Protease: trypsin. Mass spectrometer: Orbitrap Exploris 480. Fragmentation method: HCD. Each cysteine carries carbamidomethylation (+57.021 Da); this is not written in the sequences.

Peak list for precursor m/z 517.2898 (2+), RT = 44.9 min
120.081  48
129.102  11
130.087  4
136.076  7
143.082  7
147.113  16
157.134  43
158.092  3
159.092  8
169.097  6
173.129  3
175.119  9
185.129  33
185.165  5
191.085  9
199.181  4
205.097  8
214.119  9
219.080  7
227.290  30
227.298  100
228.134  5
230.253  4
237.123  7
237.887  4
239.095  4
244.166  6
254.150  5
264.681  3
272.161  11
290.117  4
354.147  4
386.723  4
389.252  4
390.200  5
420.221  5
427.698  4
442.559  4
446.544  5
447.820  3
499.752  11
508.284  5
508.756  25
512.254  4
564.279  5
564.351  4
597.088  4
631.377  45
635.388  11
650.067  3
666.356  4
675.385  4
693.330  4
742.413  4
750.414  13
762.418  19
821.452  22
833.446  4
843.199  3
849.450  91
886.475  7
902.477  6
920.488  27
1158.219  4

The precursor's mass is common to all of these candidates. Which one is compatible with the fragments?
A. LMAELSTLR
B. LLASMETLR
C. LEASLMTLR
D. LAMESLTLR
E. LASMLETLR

E, i.e. LASMLETLR.

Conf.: very high, 99%
Peak identities: 175.119 [y1]; 389.252 [y3]; 631.377 [y5]; 762.418 [y6]; 849.450 [y7]; 920.488 [y8]; 185.129 [b2]; 272.161 [b3]; 158.092 [y1-NH3]; 902.477 [y8-H2O]; 254.150 [b3-H2O]; 157.134 [a2]; 244.166 [a3]; 508.284 [p-H2O++]; 290.117 [internal-ASM]
Probable co-eluting peptide: GGVADALLYR/2 at m/z 517.79, with 214.119 [b3]; 564.351 [y4]; 635.388 [y5]; 750.414 [y6]; 821.452 [y7]